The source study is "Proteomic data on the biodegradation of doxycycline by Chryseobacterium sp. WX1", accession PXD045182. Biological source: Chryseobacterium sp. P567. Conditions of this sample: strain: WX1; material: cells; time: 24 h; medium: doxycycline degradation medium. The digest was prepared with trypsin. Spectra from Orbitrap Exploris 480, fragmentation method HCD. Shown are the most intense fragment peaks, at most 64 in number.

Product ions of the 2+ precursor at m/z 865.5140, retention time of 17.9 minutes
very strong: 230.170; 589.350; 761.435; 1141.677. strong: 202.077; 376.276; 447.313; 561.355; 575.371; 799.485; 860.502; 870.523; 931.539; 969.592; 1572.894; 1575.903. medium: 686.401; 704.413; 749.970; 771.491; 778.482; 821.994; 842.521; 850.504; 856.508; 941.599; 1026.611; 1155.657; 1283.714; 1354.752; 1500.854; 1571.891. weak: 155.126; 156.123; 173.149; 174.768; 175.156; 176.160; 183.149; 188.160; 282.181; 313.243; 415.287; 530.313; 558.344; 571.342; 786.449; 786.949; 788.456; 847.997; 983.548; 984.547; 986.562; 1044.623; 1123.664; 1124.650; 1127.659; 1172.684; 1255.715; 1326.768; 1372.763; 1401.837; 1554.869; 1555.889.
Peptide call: SSGK[+229.1629]PIAVGEQAK[+229.1629]
Conf.: firm
Calculated mass: 1729.0140 Da
Error: -0.3 ppm
Explained intensity: 78%
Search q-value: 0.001
Protein match: Cell shape-determining protein MreB (mreB, A0A1Z3W6U4)
Protein positions: 41-53
Neutral mass: 1729.013 Da
Peak annotations:
- 230.170: intact tag
- 282.181: internal PIA
- 376.276: y1
- 415.287: internal GK[+229.1629]
- 447.313: y2
- 558.344: y3-NH3
- 561.355: a4
- 571.342: y9++
- 575.371: y3
- 589.350: b4
- 686.401: b5
- 704.413: y4
- 749.970: y10++
- 761.435: y5
- 771.491: a6
- 778.482: y11++
- 799.485: b6
- 821.994: y12++
- 856.508: precursor-H2O++
- 860.502: y6
- 870.523: b7
- 931.539: y7
- 941.599: a8
- 969.592: b8
- 1026.611: b9
- 1044.623: y8
- 1123.664: y9-H2O
- 1124.650: y9-NH3
- 1127.659: a10
- 1141.677: y9
- 1155.657: b10
- 1255.715: a11
- 1283.714: b11
- 1354.752: b12